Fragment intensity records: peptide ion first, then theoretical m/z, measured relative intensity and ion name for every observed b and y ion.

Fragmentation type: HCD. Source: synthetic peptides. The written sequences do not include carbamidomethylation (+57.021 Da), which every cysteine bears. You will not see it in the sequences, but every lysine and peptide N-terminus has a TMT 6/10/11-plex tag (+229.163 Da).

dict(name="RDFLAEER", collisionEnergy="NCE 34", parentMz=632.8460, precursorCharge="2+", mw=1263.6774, peaks=[(175.119, 850, "y1"), (304.162, 1000, "y2"), (386.271, 180, "b1"), (416.748, 10, "b5++"), (481.269, 80, "b6++"), (501.298, 190, "b2"), (545.790, 120, "b7++"), (617.325, 40, "y5"), (648.367, 20, "b3"), (761.451, 30, "b4"), (764.394, 270, "y6"), (879.421, 180, "y7"), (961.530, 650, "b6"), (1090.573, 360, "b7")])

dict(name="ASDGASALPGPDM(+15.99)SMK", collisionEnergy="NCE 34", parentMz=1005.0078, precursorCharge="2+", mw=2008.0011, peaks=[(301.207, 161, "b1"), (376.276, 323, "y1"), (388.239, 97, "b2"), (503.266, 839, "b3"), (507.316, 161, "y2"), (554.272, 32, "y8++"), (560.288, 97, "b4"), (594.348, 129, "y3"), (631.325, 194, "b5"), (718.357, 226, "b6"), (741.384, 129, "y4"), (789.394, 677, "b7"), (902.478, 1000, "b8"), (953.463, 65, "y6"), (1010.485, 32, "y7"), (1107.538, 355, "y8"), (1268.632, 65, "b12")])

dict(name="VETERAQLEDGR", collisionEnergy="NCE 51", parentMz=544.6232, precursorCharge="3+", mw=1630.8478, peaks=[(175.119, 330, "y1"), (232.140, 1000, "y2"), (329.239, 210, "b1"), (347.167, 100, "y3"), (422.740, 40, "b5++"), (458.281, 290, "b2"), (476.210, 60, "y4"), (522.288, 30, "b7++"), (559.329, 130, "b3"), (589.294, 70, "y5"), (643.351, 10, "b9++"), (688.371, 100, "b4"), (717.353, 30, "y6"), (729.375, 10, "b11++"), (788.390, 90, "y7")])

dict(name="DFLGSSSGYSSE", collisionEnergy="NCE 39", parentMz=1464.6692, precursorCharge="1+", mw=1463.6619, peaks=[(235.092, 20, "y2"), (345.197, 1000, "b1"), (492.266, 640, "b2"), (605.350, 270, "b3"), (662.371, 240, "b4"), (749.403, 160, "b5"), (836.435, 80, "b6"), (923.467, 50, "b7"), (980.489, 80, "b8"), (1143.552, 20, "b9")])

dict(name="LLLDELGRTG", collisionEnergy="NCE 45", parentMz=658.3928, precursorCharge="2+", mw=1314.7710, peaks=[(177.087, 280, "y2"), (333.188, 90, "y3"), (343.254, 920, "b1"), (390.210, 150, "y4"), (456.338, 660, "b2"), (503.294, 480, "y5"), (569.422, 240, "b3"), (632.336, 760, "y6"), (684.449, 1000, "b4"), (747.363, 150, "y7"), (813.492, 520, "b5"), (860.447, 140, "y8"), (926.576, 50, "b6"), (973.531, 170, "y9"), (983.597, 80, "b7")])

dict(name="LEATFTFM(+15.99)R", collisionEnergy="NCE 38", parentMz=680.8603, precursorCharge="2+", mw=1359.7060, peaks=[(175.119, 1000, "y1"), (322.154, 20, "y2"), (343.254, 670, "b1"), (469.223, 30, "y3"), (472.297, 670, "b2"), (543.334, 370, "b3"), (644.382, 730, "b4"), (791.450, 460, "b5"), (889.424, 30, "y7"), (892.498, 600, "b6"), (1018.466, 30, "y8"), (1039.566, 140, "b7")])

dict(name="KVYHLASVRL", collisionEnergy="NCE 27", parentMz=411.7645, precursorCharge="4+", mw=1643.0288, peaks=[(132.102, 20, "y1"), (329.544, 200, "b4+++"), (329.716, 20, "y6++"), (343.752, 60, "b2++"), (367.239, 60, "b5+++"), (387.271, 20, "y3"), (390.918, 50, "b6+++"), (398.245, 20, "y7++"), (425.284, 540, "b3++"), (474.303, 300, "y4"), (493.813, 1000, "b4++"), (504.985, 90, "b9+++"), (545.341, 510, "y5"), (550.355, 20, "b5++"), (658.425, 100, "y6"), (849.560, 20, "b3")])

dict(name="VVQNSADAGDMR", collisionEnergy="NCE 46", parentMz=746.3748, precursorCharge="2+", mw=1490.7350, peaks=[(175.119, 280, "y1"), (306.159, 1000, "y2"), (329.239, 380, "b1"), (421.186, 20, "y3"), (428.307, 190, "b2"), (478.208, 10, "y4"), (549.245, 220, "y5"), (556.366, 130, "b3"), (664.272, 10, "y6"), (670.409, 70, "b4"), (757.441, 30, "b5"), (822.341, 10, "y8"), (936.384, 10, "y9"), (943.505, 40, "b7"), (1163.511, 10, "y11")])

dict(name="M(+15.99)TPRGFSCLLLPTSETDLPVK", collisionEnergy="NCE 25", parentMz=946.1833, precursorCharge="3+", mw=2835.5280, peaks=[(572.397, 600, "y3"), (658.369, 400, "y10++"), (685.481, 200, "y4"), (704.868, 200, "b10++"), (761.410, 1000, "b11++"), (1076.534, 400, "b17++"), (1133.076, 400, "b18++"), (1315.731, 600, "y10")])

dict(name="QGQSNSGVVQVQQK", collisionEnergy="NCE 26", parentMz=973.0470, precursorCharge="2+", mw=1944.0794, peaks=[(358.229, 610, "b1"), (376.276, 760, "y1"), (415.250, 80, "b2"), (504.334, 610, "y2"), (543.309, 440, "b3"), (630.341, 220, "b4"), (632.393, 1000, "y3"), (731.461, 470, "y4"), (744.384, 340, "b5"), (794.436, 80, "y13++"), (831.416, 390, "b6"), (859.520, 660, "y5"), (888.437, 160, "b7"), (958.588, 650, "y6"), (987.506, 700, "b8"), (1057.657, 80, "y7"), (1086.574, 740, "b9"), (1114.678, 320, "y8"), (1201.710, 280, "y9"), (1214.633, 530, "b10"), (1313.701, 660, "b11"), (1315.753, 240, "y10"), (1402.785, 350, "y11"), (1441.760, 420, "b12"), (1569.818, 410, "b13"), (1587.865, 630, "y13")])

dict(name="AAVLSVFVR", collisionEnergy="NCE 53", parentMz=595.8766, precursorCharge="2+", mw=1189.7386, peaks=[(175.119, 1000, "y1"), (274.187, 100, "y2"), (301.207, 580, "b1"), (372.244, 750, "b2"), (421.256, 50, "y3"), (471.313, 670, "b3"), (520.324, 30, "y4"), (584.397, 320, "b4"), (607.356, 20, "y5"), (671.429, 240, "b5"), (720.440, 20, "y6"), (890.546, 10, "y8")])